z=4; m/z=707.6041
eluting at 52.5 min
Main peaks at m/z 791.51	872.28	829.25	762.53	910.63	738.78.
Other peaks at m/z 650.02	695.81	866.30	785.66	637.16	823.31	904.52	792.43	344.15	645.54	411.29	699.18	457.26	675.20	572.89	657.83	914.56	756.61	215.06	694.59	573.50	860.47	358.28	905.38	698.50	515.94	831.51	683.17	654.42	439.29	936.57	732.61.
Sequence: VDELSAENAQLRNN[Deamidated]KHALEQEVYR
Confidence in the match: 0.30
Lower-ranked matches: VDELSAENAQLRN[Deamidated]NKHALEQEVYR - 0.25; VDELSAEN[Deamidated]AQLRNNKHALEQEVYR - 0.25
The peaks do not settle the modification site.
Protein's organism: Magallana gigas
Measured neutral mass: 2826.387 Da
Fragment ions (best match): 823.31 -> y6, 637.16 -> y10++, 829.25 -> y13++, 695.81 -> y17+++, 738.78 -> y18+++, 762.53 -> y19+++, 791.51 -> y20+++, 344.15 -> b3, 457.26 -> b4

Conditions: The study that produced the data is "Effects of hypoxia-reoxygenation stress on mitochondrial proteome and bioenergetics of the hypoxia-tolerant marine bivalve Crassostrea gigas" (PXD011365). The sample material stems from Magallana gigas. Experimental condition: material: gill mitochondria. Digestion enzyme: trypsin. MS2 fragmentation method: CID. MS2 resolution: low (0.5 m/z tolerance).